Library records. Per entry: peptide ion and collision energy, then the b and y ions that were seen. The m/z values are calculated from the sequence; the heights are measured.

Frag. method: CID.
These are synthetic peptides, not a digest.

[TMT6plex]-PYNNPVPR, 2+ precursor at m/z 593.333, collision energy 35
175.119: 12 (y1)
272.172: 26 (y2)
371.240: 4 (y3)
430.225: 5 (y7^2)
468.293: 37 (y4)
490.286: 15 (b2)
582.336: 20 (y5)
604.329: 16 (b3)
696.379: 14 (y6)
718.372: 100 (b4)
815.425: 12 (b5)
859.442: 12 (y7)
914.493: 98 (b6)
1011.546: 24 (b7)

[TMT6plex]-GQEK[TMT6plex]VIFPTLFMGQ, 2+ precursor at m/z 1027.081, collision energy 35
335.138: 1 (y3)
482.207: 2 (y4)
544.293: 4 (b3)
630.889: 32 (b7^2)
679.416: 2 (b8^2)
729.940: 27 (b9^2)
786.482: 52 (b10^2)
793.391: 24 (y7)
860.016: 100 (b11^2)
901.551: 7 (b4)
925.536: 56 (b12^2)
940.460: 26 (y8)
954.047: 46 (b13^2)
1000.619: 17 (b5)
1053.544: 1 (y9)
1113.703: 40 (b6)
1260.772: 52 (b7)
1458.872: 3 (b9)
1509.870: 2 (y11)
1571.956: 6 (b10)
1719.025: 2 (b11)

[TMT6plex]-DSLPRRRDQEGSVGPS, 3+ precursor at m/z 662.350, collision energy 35
203.103: 4 (y2)
260.124: 4 (y3)
345.197: 19 (b1)
359.193: 1 (y4)
399.737: 1 (b5^2)
432.229: 3 (b2)
446.225: 3 (y5)
477.788: 5 (b6^2)
503.246: 5 (y6)
516.241: 3 (y10^2)
545.313: 7 (b3)
555.838: 26 (b7^2)
594.292: 3 (y11^2)
613.352: 15 (b8^2)
632.289: 8 (y7)
642.366: 100 (b4)
677.381: 4 (b9^2)
720.869: 5 (y13^2)
741.902: 18 (b10^2)
760.347: 15 (y8)
770.413: 3 (b11^2)
777.411: 1 (y14^2)
798.467: 4 (b5)
813.929: 3 (b12^2)
820.927: 31 (y15^2)
863.463: 4 (b13^2)
875.374: 8 (y9)
891.974: 7 (b14^2)
954.568: 5 (b6)
1031.475: 4 (y10)

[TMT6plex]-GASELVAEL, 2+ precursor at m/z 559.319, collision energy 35
261.145: 13 (y2)
332.182: 26 (y3)
431.250: 9 (y4)
544.334: 13 (y5)
687.387: 17 (b5)
786.456: 100 (b6)
857.493: 57 (b7)
986.536: 13 (b8)

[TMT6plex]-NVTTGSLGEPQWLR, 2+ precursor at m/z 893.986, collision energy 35
344.213: 20 (b1)
443.282: 16 (b2)
474.282: 4 (y3)
543.291: 2 (y9^2)
544.329: 15 (b3)
602.341: 2 (y4)
645.377: 11 (b4)
699.394: 100 (y5)
702.398: 9 (b5)
789.430: 16 (b6)
828.436: 4 (y6)
885.458: 32 (y7)
902.514: 10 (b7)
959.536: 11 (b8)
998.542: 4 (y8)
1085.574: 9 (y9)
1088.578: 78 (b9)
1142.595: 17 (y10)
1185.631: 3 (b10)
1243.643: 20 (y11)
1313.690: 10 (b11)
1344.691: 38 (y12)
1443.759: 14 (y13)
1499.769: 3 (b12)
1612.853: 6 (b13)